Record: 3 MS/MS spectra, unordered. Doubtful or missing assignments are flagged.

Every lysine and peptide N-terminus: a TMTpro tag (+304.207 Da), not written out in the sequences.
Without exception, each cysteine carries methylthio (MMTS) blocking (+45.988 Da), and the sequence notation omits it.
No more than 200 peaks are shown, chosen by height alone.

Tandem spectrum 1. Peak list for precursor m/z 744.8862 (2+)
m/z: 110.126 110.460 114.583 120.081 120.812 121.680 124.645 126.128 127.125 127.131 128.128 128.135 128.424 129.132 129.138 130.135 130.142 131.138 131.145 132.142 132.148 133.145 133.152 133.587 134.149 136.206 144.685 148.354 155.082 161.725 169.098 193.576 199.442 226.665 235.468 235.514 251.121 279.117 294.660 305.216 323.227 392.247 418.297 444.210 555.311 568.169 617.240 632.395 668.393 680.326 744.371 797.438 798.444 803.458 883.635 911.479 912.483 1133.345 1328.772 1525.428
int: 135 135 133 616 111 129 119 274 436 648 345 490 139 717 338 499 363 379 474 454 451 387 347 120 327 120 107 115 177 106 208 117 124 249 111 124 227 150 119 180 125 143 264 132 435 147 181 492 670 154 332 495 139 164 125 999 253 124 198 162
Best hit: SYLENPAFML 0.98
Molecular formula: C63[13C]7H106N12[15N]2O19S
Backbone bonds with an ion: 5 of 9
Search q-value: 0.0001
Peaks accounted for: 911.479 [b5], 129.132 [reporter ion], 668.393 [b3], 127.131 [reporter ion], 120.081 [imm F], 130.135 [reporter ion], 797.438 [b4], 128.135 [reporter ion], 131.145 [reporter ion], 132.142 [reporter ion], 132.148 [reporter ion], 127.125 [reporter ion], 555.311 [b2], 133.145 [reporter ion], 131.138 [reporter ion], 130.142 [reporter ion], 133.152 [reporter ion], 128.128 [reporter ion], 129.138 [reporter ion], 134.149 [reporter ion], 126.128 [reporter ion], 912.483 [b5 isotope], 305.216 [tag ion], 392.247 [b1], 798.444 [b4 isotope]

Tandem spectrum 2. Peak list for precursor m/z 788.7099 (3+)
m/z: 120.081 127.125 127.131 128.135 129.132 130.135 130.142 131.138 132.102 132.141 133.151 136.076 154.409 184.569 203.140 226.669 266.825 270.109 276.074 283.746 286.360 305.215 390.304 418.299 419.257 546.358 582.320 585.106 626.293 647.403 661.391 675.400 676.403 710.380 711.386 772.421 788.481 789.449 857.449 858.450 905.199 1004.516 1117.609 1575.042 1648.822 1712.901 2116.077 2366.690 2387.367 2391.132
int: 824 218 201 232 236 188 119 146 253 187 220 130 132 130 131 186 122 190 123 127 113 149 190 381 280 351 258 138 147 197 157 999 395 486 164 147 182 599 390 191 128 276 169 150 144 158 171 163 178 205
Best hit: NYQFFIGENMNPDGMVAL 0.90
Molecular formula: C100[13C]7H159N23[15N]2O31S2
Backbone bonds with an ion: 7 of 17
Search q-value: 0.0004
Peaks accounted for: 120.081 [imm F], 710.380 [b3], 857.449 [b4], 419.257 [b1], 1004.516 [b5], 582.320 [b2], 129.132 [reporter ion], 128.135 [reporter ion], 133.151 [reporter ion], 127.125 [reporter ion], 127.131 [reporter ion], 858.450 [b4 isotope], 270.109 [internal PDG], 130.135 [reporter ion], 132.141 [reporter ion], 1117.609 [b6], 711.386 [b3 isotope], 305.215 [tag ion], 131.138 [reporter ion], 203.140 [y2], 136.076 [imm Y], 130.142 [reporter ion]

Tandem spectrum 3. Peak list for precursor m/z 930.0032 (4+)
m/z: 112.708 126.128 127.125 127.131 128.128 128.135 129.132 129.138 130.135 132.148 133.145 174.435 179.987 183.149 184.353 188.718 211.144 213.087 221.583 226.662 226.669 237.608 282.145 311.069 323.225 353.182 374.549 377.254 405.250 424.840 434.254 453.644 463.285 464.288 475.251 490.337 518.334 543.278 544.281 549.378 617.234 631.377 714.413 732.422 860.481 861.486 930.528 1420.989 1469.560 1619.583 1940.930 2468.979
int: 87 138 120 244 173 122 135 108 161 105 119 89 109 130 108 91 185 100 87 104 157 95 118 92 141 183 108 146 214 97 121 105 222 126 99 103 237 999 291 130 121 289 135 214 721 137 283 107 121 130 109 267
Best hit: ASPATQPPPLLPPSATGPDATVGGPAPTPLLPPSATA 0.60 or something unlisted 0.40
Peaks accounted for: 543.278 [y6], 860.481 [b6], 544.281 [y6 isotope], 631.377 [b4], 127.131 [reporter ion], 518.334 [internal PPPLL], 463.285 [b2], 732.422 [b5], 405.250 [internal PPPL], 353.182 [internal PPSA], 128.128 [reporter ion], 130.135 [reporter ion], 126.128 [reporter ion], 861.486 [b6 isotope], 129.132 [reporter ion], 714.413 [b5-H2O], 464.288 [b2 isotope], 128.135 [reporter ion], 127.125 [reporter ion], 133.145 [reporter ion], 282.145 [internal PPS], 129.138 [reporter ion], 132.148 [reporter ion]

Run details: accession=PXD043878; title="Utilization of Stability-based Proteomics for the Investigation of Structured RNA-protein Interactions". The sample material stems from Homo sapiens. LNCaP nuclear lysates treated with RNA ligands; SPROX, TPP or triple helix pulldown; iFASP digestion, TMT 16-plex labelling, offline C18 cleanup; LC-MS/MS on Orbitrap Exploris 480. The sample: strain: LNCaP; material: nuclear lysate. For digestion, trypsin was used. The instrument was Orbitrap Exploris 480, and the fragmentation method was HCD.